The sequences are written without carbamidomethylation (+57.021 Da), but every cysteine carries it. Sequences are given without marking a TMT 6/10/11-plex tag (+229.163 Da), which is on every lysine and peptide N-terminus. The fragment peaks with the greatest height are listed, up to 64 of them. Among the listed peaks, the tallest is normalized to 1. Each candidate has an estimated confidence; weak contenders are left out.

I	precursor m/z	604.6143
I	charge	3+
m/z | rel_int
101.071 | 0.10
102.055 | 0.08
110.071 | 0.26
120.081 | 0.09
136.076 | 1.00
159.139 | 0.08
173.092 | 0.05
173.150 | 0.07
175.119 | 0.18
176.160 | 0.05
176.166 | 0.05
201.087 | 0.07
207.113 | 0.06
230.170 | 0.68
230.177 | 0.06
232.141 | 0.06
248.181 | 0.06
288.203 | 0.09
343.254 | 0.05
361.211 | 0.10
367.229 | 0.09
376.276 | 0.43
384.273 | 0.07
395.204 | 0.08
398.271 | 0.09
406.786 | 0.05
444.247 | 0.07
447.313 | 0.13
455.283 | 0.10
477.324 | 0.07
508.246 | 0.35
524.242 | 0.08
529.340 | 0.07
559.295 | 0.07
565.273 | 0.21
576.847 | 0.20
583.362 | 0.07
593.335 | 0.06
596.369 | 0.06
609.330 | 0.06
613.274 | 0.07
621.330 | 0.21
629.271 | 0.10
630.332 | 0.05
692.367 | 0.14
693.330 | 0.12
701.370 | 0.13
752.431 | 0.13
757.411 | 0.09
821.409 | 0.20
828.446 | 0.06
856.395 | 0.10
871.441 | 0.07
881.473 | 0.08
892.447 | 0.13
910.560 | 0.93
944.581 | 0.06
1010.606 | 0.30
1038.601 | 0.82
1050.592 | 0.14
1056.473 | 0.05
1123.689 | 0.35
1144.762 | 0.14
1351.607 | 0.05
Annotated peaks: {"175.119": "y1 +R", "232.141": "y2 +G", "395.204": "y3 +Y", "629.271": "y5 +SM[+15.9949]", "361.211": "b1 +M", "508.246": "b2 +M[+15.9949]", "621.330": "b3 +I", "692.367": "b4 +A", "821.409": "b5 +E", "892.447": "b6 +A", "565.273": "y5-CH4SO", "693.330": "y6-CH4SO", "856.395": "y7-CH4SO", "1056.473": "y9-CH4SO", "444.247": "b2-CH4SO", "757.411": "b5-CH4SO", "828.446": "b6-CH4SO", "593.335": "a3", "101.071": "immonium Q", "102.055": "immonium E", "136.076": "immonium Y", "230.170": "tag ion"}
Peptide: MM[+15.9949]IAEAYQSM[+15.9949]YGR [0.95]
Mods: oxidation on M2 and oxidation on M10
Molecular formula: C74[13C]4H123N18[15N]O24S3
Calculated mass: 1810.8255 Da
Precursor mass error: -2.4 ppm
Backbone bonds with an ion: 10 of 12
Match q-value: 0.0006
Source protein: Annexin A10 (ANXA10, Q9UJ72)
Observed mass: 1810.821 Da

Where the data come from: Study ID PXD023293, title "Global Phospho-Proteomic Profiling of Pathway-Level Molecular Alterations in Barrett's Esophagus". The sample originates from Homo sapiens. Recorded for this sample: material: esophageal biopsy; multiplexed: Barrett's esophagus, paired adjacent normal and non-Barrett's control biopsies. The peptides result from digestion with trypsin. The instrument was Q Exactive HF-X. The peak lists were processed by MaxQuant, which moves fragments of known charge to their 1+ m/z.